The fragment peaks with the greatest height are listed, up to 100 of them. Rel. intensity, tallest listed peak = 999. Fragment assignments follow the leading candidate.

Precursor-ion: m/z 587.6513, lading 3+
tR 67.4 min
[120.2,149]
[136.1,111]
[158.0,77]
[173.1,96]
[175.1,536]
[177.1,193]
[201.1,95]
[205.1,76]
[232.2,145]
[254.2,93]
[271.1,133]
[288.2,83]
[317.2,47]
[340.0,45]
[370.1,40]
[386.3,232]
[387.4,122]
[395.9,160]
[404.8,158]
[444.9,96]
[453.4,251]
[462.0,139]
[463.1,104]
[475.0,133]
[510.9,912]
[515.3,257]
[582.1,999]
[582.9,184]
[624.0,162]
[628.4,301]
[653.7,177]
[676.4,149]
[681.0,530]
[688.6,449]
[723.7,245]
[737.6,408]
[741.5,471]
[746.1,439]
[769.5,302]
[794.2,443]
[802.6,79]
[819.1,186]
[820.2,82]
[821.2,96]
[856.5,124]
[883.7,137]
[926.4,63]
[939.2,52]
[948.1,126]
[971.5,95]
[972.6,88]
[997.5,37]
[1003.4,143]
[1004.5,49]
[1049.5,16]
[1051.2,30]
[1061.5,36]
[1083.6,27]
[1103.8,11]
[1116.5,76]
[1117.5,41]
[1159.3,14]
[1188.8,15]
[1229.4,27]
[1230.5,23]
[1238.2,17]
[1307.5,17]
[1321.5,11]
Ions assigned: immonium F (120.2), b2²⁺ (136.1), y1 (175.1), y3²⁺ (201.1), b2-NH3 (254.2), b2 (271.1), y2 (288.2), b3 (386.3), b6²⁺ (395.9), b7²⁺ (453.4), b8²⁺ (510.9), y4 (515.3), b10²⁺ (624.0), y5 (628.4), b11²⁺ (681.0), y11²⁺ (688.6), b12²⁺ (737.6), y6 (741.5), y12²⁺ (746.1), b13²⁺ (794.2), y7 (856.5), y8 (971.5), b8-NH3 (1003.4), b8-NH3 M+1 (1004.5), b9-NH3 (1116.5), b9-NH3 M+1 (1117.5)
Proposed peptides:
1. NRDTFRDDLLNLLR	almost certain, 99%
Modified residues: none
Molecular formula: C75H125N25O24
Precursor error: -0.5 ppm
Share of listed intensity explained: 59%
Protein's organism: Mus musculus
Residues whose order the peaks leave open: N1-R2, T4-R6

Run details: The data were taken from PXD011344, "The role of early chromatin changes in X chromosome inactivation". organism=Mus musculus. Nuclear extracts, anti-FLAG M2 magnetic bead IP, on-bead trypsin/LysC digestion, C18 StageTip desalting; nano-LC on 50 cm C18 column, 100 min gradient, Orbitrap Fusion with HCD fragmentation and ion trap MS2; label-free quantification. Sample details: strain: TX1072 female embryonic stem cell line or derived clone; material: embryonic stem cell nuclear extract; extract: anti-FLAG immunoprecipitation, on-bead digest. The proteins underwent trypsin digestion. Peptides were fragmented with HCD and the spectra were recorded on Orbitrap Fusion. MS2 resolution: low (0.5 m/z tolerance).